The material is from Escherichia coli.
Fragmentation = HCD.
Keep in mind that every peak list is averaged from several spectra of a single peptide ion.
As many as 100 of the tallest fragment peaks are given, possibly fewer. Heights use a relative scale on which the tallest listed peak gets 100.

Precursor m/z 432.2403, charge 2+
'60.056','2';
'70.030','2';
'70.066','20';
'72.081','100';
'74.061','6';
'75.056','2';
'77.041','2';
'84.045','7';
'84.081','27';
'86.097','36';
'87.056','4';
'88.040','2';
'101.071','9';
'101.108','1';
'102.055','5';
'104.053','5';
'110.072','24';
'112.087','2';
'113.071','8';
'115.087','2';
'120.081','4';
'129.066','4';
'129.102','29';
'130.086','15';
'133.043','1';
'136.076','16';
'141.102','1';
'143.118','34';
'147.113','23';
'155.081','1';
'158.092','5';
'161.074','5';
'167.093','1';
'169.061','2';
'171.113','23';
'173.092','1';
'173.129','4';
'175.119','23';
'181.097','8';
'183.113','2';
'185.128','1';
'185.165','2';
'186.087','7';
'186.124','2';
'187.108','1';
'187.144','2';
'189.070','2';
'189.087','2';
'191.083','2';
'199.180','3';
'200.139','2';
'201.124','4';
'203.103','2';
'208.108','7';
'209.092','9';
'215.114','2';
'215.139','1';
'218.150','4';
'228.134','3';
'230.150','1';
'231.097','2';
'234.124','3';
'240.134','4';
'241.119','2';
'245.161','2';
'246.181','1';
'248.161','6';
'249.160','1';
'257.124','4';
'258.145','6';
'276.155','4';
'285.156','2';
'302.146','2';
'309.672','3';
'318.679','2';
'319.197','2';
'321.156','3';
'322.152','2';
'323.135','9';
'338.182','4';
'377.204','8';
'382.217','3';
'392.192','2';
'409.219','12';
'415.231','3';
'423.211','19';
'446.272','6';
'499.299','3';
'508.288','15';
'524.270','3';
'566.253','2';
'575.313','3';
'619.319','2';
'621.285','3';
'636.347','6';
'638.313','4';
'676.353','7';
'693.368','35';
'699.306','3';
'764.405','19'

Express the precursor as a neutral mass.
862.466 Da, found by subtracting 1.00728 from the m/z and multiplying the difference by 2.

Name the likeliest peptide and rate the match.
VAGQVAYR (confident)

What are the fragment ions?
72.081  imm. V
693.368  y6+
143.118  a2+
175.119  y1+
171.113  b2+
764.405  y7+
136.076  imm. Y
508.288  y4+
409.219  y3+
101.071  imm. Q
186.087  int(GQ)
84.045  imm. Q-NH3
636.347  y5+
158.092  y1-NH3+
338.182  y2+
257.124  int(AGQ)
129.066  int(AG)
321.156  y2-NH3+
228.134  b3+
112.087  imm. R-NH3
285.156  int(GQV)
392.192  y3-NH3+
318.679  y5++
619.319  y5-NH3+
200.139  a3+

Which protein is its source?
Ribosomal RNA small subunit methyltransferase D (rsmD, P0ADX9), residues 178 to 185.

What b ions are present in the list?
b2 and b3.

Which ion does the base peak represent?
At m/z 72.081: imm. V, corresponding to the immonium ion of valine.